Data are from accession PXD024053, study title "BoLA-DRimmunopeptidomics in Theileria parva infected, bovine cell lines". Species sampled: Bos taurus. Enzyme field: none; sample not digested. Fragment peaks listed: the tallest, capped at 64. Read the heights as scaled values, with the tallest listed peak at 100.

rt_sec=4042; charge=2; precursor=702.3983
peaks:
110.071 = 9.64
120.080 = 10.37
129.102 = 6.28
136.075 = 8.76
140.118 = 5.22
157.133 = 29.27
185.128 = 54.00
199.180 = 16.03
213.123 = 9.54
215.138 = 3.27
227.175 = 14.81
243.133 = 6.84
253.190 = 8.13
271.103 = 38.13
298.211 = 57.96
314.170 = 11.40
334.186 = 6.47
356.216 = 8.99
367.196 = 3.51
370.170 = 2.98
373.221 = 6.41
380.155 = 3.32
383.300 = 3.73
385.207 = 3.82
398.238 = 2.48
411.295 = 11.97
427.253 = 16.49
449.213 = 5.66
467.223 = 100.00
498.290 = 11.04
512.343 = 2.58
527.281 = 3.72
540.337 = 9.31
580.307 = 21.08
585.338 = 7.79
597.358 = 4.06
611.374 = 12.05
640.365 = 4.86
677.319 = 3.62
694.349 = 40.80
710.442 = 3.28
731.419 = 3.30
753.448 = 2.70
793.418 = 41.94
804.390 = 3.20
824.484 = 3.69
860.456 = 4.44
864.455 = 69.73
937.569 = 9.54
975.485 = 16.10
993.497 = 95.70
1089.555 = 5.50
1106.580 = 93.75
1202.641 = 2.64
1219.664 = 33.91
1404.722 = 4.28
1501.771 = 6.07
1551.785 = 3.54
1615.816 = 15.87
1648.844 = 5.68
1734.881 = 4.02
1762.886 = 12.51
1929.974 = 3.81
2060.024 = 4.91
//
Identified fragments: {"y(2)+": 271.10, "y(3)+": 370.17, "y(4)+": 467.22, "y(5)+": 580.31, "y(6)+": 694.35, "y(7)+": 793.42, "y(8)+": 864.46, "y(9)+": 993.50, "y(10)+": 1106.58, "y(11)+": 1219.66, "b(2)+": 185.13, "b(3)+": 298.21, "b(4)+": 411.30, "b(5)+": 540.34, "b(6)+": 611.37, "b(7)+": 710.44, "b(8)+": 824.48, "b(9)+": 937.57, "y(4)-H2O+": 449.21, "y(6)-NH3+": 677.32, "y(9)-H2O+": 975.49, "y(10)-NH3+": 1089.56, "y(11)-NH3+": 1202.64, "a(2)+": 157.13, "a(4)+": 383.30, "a(5)+": 512.34, "internal-II-CO": 199.18, "internal-LE-CO": 215.14, "internal-II": 227.18, "internal-LE": 243.13, "internal-LEA": 314.17, "internal-PVH": 334.19, "internal-ILE": 356.22, "internal-AVNL": 398.24, "internal-ILEA": 427.25, "Imm-H": 110.07}
Top candidate: AIILEAVNLPVHD
Match confidence: 99%
Alternatives: n/a
Modifications: none
Precursor mass error: +0.0 ppm
Bond coverage: 10 of 12
Source protein: Neutral amino acid transporter B(0) (SLC1A5, Q95JC7)
Species: Bos taurus
Residues the ladder does not order: A1-I2, H12-D13
Another precursor seems to contribute: NPPYDKGAFRIEINFPAEYPFKPP (4+, m/z 702.61): y(2)+ 213.12, y(5)+ 585.34, b(13)+ 1501.77, b(14)+ 1615.82, b(15)+ 1762.89, b(18)+ 2060.02